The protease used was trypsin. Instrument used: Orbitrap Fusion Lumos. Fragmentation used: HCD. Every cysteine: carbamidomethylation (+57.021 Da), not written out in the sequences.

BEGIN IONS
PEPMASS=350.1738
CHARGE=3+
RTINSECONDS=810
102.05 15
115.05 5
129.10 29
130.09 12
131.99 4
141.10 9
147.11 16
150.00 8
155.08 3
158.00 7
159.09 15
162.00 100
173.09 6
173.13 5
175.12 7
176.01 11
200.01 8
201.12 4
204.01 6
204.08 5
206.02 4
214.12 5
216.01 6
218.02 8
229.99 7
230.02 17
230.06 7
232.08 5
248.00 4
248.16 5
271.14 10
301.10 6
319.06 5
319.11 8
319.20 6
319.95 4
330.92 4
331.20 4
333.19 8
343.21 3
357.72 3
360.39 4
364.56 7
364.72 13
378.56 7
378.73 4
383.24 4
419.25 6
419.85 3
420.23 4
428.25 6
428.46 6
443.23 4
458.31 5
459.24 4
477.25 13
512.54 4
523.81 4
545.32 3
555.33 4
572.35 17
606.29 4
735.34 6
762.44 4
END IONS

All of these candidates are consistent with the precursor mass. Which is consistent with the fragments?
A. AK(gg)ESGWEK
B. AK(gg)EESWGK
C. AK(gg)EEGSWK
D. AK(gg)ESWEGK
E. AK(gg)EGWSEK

Result: C, AK(gg)EEGSWK. Number of matched b and y ions: 4 for A, 5 for B, 7 for C, 4 for D and 4 for E.

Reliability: 99%
Marked peaks:
m/z 102.05: immonium E
m/z 129.10: y1-H2O
m/z 130.09: y1-NH3
m/z 147.11: y1
m/z 159.09: immonium W
m/z 333.19: y2
m/z 420.23: y3
m/z 443.23: b3
m/z 459.24: y4-H2O
m/z 477.25: y4
m/z 606.29: y5
m/z 735.34: y6